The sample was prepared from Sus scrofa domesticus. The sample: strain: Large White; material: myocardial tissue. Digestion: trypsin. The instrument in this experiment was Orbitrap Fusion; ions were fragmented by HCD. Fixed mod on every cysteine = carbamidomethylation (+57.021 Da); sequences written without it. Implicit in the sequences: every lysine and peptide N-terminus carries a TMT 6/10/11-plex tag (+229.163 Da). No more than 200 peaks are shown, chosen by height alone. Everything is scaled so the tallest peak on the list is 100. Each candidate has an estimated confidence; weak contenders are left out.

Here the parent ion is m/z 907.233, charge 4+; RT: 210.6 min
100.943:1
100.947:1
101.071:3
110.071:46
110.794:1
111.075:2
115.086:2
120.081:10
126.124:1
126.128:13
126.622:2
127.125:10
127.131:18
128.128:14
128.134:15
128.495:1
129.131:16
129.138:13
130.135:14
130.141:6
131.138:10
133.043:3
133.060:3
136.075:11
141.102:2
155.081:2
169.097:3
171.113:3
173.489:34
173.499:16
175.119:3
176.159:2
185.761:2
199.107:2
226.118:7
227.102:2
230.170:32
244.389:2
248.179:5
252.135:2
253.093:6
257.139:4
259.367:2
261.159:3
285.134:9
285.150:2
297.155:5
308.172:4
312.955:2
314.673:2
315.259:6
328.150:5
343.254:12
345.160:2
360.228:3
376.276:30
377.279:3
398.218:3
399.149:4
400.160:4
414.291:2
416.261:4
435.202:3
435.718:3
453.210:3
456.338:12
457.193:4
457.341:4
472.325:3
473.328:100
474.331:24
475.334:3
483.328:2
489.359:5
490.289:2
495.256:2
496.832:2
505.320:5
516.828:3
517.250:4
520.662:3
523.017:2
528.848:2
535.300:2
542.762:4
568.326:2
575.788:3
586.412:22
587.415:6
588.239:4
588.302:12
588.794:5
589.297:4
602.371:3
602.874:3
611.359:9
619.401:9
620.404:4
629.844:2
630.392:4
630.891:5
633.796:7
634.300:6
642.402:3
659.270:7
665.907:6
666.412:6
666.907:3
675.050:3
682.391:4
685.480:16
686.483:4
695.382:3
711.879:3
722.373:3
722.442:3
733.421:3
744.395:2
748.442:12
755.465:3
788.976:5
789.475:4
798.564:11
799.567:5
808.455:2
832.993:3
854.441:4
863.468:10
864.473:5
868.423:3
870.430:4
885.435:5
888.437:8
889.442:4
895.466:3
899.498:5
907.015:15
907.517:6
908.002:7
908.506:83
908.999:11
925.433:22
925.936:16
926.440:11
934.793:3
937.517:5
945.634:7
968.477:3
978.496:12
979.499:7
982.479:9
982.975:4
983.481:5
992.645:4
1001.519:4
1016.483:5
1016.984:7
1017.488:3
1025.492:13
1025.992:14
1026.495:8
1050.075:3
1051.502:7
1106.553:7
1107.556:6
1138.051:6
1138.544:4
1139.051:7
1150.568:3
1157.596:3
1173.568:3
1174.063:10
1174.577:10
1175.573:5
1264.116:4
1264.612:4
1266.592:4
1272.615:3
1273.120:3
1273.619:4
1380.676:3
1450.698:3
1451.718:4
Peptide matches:
- IIYEDDQCLAFHDISPQAPTHFLVIPK | 0.99
Elemental formula: C162[13C]8H259N37[15N]2O46S
Monoisotopic mass: 3624.9056 Da
Share of listed intensity explained: 60%
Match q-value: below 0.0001
Neutral mass: 3624.903 Da
Fragment assignments: 376.276 y1, 473.328 y2, 586.412 y3, 685.480 y4, 798.564 y5, 945.634 y6, 788.976 y12 2+, 343.254 b1, 456.338 b2, 619.401 b3, 748.442 b4, 863.468 b5, 978.496 b6, 1106.553 b7, 1266.592 b8, 1450.698 b10, 925.433 b13 2+, 1025.492 b15 2+, 1138.051 b17 2+, 1173.568 b18 2+, 1272.615 b20 2+, 1016.483 b15-H2O 2+, 1016.984 b15-NH3 2+, 315.259 a1, 141.102 AP-CO internal, 169.097 AP internal, 171.113 PT-CO internal, 199.107 PT internal, 226.118 PQ internal, 253.093 HD internal, 257.139 FH-CO internal, 261.159 FL internal, 285.134 FH internal, 297.155 PQA internal, 345.160 CLA internal, 360.228 FLV internal, 398.218 HFL internal, 400.160 FHD internal, 453.210 HDIS internal, 495.256 PQAPT internal, 695.382 PTHFLV internal, 101.071 imm. Q, 110.071 imm. H, 120.081 imm. F, 133.043 imm. C(cam), 136.075 imm. Y, 230.170 intact tag, 126.124 reporter ion, 126.128 reporter ion, 127.125 reporter ion, 127.131 reporter ion, 128.128 reporter ion, 128.134 reporter ion, 129.131 reporter ion, 129.138 reporter ion, 130.135 reporter ion, 130.141 reporter ion, 131.138 reporter ion, 111.075 imm. H iso1, 377.279 y1 iso1, 457.341 b2 iso1, 474.331 y2 iso1, 475.334 y2 iso2, 587.415 y3 iso1, 620.404 b3 iso1, 686.483 y4 iso1, 789.475 y12 2+ iso1, 799.567 y5 iso1, 864.473 b5 iso1, 925.936 b13 2+ iso1, 926.440 b13 2+ iso2, 979.499 b6 iso1, 1017.488 b15-NH3 2+ iso1, 1025.992 b15 2+ iso1, 1026.495 b15 2+ iso2, 1107.556 b7 iso1, 1138.544 b17 2+ iso1, 1139.051 b17 2+ iso2, 1273.120 b20 2+ iso1, 1273.619 b20 2+ iso2